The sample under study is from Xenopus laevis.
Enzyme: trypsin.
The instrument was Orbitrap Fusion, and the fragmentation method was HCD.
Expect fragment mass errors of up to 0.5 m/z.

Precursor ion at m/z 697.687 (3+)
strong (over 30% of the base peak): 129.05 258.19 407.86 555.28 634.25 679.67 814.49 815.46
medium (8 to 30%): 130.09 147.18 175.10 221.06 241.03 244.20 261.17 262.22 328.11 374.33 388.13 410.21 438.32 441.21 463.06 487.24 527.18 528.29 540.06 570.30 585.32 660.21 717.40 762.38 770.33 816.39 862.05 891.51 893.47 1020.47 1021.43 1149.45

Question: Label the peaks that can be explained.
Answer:
147.18,y1
374.33,y3
244.20,y4^2
717.40,y6
814.49,y7
407.86,y7^2
762.38,b6
891.51,b7
1020.47,b8
1149.45,b9
129.05,y1-H2O
258.19,b2-H2O
388.13,b3-NH3
487.24,y4 or y12^3
815.46,y7 M+1

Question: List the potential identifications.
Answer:
  KFEEVEEEEQPTEIKVK: almost certain, 99%